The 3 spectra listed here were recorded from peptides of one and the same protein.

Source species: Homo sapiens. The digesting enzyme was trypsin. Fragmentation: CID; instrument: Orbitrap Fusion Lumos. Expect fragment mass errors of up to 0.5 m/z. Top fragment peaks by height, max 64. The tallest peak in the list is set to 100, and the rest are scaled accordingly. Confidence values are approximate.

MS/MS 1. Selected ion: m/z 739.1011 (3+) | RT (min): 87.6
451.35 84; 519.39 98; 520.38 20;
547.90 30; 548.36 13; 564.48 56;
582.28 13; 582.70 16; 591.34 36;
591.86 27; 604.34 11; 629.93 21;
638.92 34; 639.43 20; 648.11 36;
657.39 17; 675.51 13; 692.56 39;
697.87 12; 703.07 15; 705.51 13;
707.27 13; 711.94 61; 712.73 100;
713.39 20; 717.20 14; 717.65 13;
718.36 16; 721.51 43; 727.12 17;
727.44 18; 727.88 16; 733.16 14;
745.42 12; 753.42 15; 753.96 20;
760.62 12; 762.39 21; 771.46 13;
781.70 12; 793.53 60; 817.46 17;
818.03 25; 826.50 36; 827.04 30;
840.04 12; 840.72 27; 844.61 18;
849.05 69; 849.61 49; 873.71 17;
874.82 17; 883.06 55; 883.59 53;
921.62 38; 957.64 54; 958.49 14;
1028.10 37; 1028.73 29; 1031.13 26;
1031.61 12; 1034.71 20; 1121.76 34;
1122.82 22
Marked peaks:
- 451.35: y1 +K[TMTpro]
- 564.48: y2 +L
- 692.56: y3 +Q
- 793.53: y4 +T
- 921.62: y5 +Q
- 1034.71: y6 +L
- 1121.76: y7 +S
- 629.93: y8(2+) +H
- 849.05: y12(2+)
- 519.39: b2 +[TMTpro]-VD
- 745.42: b4 +PE
- 844.61: b5 +V
- 957.64: b6 +L
- 547.90: b7(2+) +H
- 591.34: b8(2+) +S
- 648.11: b9(2+) +L
- 711.94: b10(2+) +Q
- 883.06: b13(2+) +TQL
- 675.51: y3-NH3
- 727.44: b4-H2O
- 703.07: b10-H2O(2+)
- 826.50: b12(2+) or b5-H2O
- 520.38: b2 13C
- 958.49: b6 13C
- 1122.82: y7 13C
Putative peptide: [TMTpro]-VDPEVLHSLQTQLK[TMTpro] (99%)

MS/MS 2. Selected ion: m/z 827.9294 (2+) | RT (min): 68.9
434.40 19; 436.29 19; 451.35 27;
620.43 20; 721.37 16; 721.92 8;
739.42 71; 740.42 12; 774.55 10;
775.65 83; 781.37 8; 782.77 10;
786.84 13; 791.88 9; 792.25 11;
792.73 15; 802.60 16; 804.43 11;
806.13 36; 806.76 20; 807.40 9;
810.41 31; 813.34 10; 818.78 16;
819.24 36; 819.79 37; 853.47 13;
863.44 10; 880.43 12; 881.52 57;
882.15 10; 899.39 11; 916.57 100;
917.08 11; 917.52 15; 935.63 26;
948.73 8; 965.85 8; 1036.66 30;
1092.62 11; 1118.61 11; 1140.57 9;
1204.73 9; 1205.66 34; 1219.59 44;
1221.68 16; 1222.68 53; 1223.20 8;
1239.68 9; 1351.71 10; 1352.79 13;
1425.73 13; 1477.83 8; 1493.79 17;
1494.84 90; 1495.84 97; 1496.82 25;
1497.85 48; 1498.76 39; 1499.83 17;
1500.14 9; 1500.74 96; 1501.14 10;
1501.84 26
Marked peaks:
- 802.60: y6
- 916.57: y8 +GG
- 1118.61: y10 +SD
- 1219.59: y11 +T
- 436.29: b1 +[TMTpro]-M
- 739.42: b4 +TSD
- 853.47: b6 +GG
- 1140.57: b8 +WT
- 1239.68: b9 +V
- 1352.79: b10 +I
- 721.37: b4-H2O
- 1221.68: b9-H2O
- 819.24: parent-H2O(2+)
- 819.79: parent-NH3(2+)
- 740.42: b4 13C
Putative peptide: [TMTpro]-MTSDGGWTVIQR (99%)

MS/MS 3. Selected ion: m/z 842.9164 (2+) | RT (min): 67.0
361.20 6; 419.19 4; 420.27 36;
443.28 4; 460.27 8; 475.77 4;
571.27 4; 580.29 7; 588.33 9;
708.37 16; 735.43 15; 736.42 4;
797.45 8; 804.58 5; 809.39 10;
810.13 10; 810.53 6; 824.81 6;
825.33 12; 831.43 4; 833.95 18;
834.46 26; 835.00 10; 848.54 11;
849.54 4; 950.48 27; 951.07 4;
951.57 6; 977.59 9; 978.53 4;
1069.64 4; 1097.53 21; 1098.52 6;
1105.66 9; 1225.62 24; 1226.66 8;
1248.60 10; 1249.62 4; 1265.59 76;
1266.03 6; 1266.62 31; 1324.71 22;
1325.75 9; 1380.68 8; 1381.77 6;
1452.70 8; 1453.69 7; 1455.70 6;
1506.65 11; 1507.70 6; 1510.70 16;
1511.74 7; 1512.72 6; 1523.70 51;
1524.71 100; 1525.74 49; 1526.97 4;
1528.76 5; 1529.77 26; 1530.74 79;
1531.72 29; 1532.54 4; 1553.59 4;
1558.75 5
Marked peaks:
- 361.20: y3 +GER
- 460.27: y4 +V
- 588.33: y5 +Q
- 735.43: y6 +F
- 848.54: y7 +L
- 977.59: y8 +E
- 1105.66: y9 +Q
- 1265.59: y10 +C[Carbamidomethyl]
- 420.27: b1 +[TMTpro]-D
- 580.29: b2 +C[Carbamidomethyl]
- 708.37: b3 +Q
- 950.48: b5 +EL
- 1097.53: b6 +F
- 1225.62: b7 +Q
- 1324.71: b8 +V
- 1510.70: b10 +GE
- 443.28: y4-NH3
- 571.27: y5-NH3
- 831.43: y7-NH3
- 1248.60: y10-NH3
- 809.39: a4
- 1069.64: a6
- 833.95: parent-H2O(2+)
- 736.42: y6 13C
- 849.54: y7 13C
- 978.53: y8 13C
- 1098.52: b6 13C
- 1226.66: b7 13C
- 1249.62: y10-NH3 13C
- 1325.75: b8 13C
- 1511.74: b10 13C
Putative peptide: [TMTpro]-DC[Carbamidomethyl]QELFQVGER (99%)

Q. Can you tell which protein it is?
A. Angiopoietin-related protein 4 (ANGPTL4, Q9BY76).

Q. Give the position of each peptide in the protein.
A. VDPEVLHSLQTQLK (97-110), DCQELFQVGER (187-197), MTSDGGWTVIQR (218-229).

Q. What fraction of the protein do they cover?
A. 37 out of 406 residues (9%).